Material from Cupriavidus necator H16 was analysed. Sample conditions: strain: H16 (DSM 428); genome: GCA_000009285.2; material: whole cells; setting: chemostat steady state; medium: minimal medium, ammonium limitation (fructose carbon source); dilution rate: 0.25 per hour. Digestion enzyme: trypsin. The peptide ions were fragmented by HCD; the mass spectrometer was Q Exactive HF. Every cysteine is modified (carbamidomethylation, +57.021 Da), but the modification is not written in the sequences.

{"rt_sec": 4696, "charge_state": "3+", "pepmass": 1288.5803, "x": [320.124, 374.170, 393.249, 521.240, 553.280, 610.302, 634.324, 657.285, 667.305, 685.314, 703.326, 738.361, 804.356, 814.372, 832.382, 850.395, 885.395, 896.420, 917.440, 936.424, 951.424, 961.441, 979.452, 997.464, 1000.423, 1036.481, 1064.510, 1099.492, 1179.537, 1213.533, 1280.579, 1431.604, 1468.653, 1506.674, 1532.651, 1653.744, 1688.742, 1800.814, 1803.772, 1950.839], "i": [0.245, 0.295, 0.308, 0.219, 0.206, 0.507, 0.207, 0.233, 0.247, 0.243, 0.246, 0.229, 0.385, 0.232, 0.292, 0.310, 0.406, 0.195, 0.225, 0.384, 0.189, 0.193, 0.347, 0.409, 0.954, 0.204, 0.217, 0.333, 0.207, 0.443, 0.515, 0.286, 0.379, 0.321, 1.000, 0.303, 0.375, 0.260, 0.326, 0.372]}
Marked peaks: 393.249 y3, 553.280 y4, 610.302 y5, 738.361 y6, 885.395 y7, 1000.423 y8, 1099.492 y9, 1213.533 y10, 1431.604 y11, 1532.651 y12, 1688.742 y14, 1803.772 y15, 1950.839 y16, 1179.537 y19^2, 703.326 b8, 850.395 b9, 997.464 b10, 1280.579 b13, 1506.674 b15, 1653.744 b16, 1800.814 b17, 936.424 y8-64, 1468.653 y12-64, 685.314 b8-18, 832.382 b9-18, 979.452 b10-18, 1036.481 b11-18, 320.124 TW[+31.9898] internal, 374.170 PEF internal, 521.240 PEFF internal, 634.324 PEFFI internal
Putative IDs: {"STGLGDTAFFGPEPEFFIFDGVTW[+31.9898]NVDM[+15.9949]QGCFVK": "strong"}
Molecular formula: C177H247N39O55S2
Intensity explained: 84%
Backbone bonds with an ion: 20 of 33
Residues whose order the peaks leave open: S1-A8, G11-E13, P14-E15, G21-V22, F32-K34